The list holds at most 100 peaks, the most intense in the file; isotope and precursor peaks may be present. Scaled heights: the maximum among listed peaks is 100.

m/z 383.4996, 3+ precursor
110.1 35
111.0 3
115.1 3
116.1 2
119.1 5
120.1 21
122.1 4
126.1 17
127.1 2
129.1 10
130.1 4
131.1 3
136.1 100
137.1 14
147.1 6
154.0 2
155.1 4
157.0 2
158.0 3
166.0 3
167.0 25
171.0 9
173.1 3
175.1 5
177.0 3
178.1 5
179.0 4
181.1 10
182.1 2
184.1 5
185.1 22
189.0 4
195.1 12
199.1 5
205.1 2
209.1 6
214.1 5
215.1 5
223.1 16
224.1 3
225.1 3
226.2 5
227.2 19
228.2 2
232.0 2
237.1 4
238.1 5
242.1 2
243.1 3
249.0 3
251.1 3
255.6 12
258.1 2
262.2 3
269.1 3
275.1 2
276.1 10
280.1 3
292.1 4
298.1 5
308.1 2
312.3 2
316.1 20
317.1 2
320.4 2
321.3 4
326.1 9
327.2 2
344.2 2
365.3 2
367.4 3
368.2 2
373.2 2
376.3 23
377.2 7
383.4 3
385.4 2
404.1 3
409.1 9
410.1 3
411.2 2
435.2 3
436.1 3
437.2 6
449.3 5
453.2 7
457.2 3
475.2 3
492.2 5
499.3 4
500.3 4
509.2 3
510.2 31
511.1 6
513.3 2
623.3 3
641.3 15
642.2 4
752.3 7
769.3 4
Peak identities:
mz,ion
185.1,y(1) +R[+10.0083]
316.1,y(2) +M
453.2,y(3) +H
227.2,y(3)²⁺
255.6,y(4)²⁺ +G
171.0,y(4)³⁺
641.3,y(5) +M
769.3,y(6) +Q
167.0,y(1)-H2O
189.0,a(2)
510.2,y(4) or y(8)²⁺
110.1,imm H
136.1,imm Y
642.2,y(5) 13C
Top candidate: ESYQMGHMR[+10.0083]
Reliability: 0.99
Modified residues: a heavy SILAC label on R9 | Precursor error: -0.7 ppm | Intensity explained: 43% | Bonds covered: 6 of 8 | Source protein: Disintegrin and metalloproteinase domain-containing protein 10 (ADAM10, O14672) | Species: Homo sapiens | Neutral mass: 1147.477 Da | Residues the ladder does not order: E1-Y3

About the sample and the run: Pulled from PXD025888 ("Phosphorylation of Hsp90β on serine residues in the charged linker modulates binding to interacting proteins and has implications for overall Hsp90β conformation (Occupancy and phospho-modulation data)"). Sample species: Homo sapiens. The instrument used was Orbitrap Fusion. Expect fragment mass errors of up to 0.5 m/z.